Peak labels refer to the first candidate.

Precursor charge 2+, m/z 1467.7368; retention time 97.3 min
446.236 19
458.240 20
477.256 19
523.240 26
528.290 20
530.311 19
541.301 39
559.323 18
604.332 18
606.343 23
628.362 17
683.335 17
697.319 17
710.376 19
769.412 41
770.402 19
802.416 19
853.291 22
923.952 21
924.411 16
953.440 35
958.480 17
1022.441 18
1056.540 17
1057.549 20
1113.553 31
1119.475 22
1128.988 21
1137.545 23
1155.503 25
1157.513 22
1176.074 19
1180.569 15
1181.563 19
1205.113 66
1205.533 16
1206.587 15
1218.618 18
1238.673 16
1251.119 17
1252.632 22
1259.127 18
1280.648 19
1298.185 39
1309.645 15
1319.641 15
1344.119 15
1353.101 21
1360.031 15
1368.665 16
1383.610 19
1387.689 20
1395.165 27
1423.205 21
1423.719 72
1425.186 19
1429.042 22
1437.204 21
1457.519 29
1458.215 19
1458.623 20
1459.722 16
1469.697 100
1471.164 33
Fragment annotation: no assignments
Proposed sequence: none found

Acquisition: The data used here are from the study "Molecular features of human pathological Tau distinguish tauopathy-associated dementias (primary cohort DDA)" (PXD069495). Organism: Homo sapiens. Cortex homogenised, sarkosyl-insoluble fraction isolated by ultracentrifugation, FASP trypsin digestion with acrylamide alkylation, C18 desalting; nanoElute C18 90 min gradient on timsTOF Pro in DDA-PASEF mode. The sample: material: cerebral cortex; clinical group: chronic traumatic encephalopathy; extract: sarkosyl-insoluble fraction. The protein sample was treated with trypsin for digestion. The spectra were recorded on timsTOF Pro.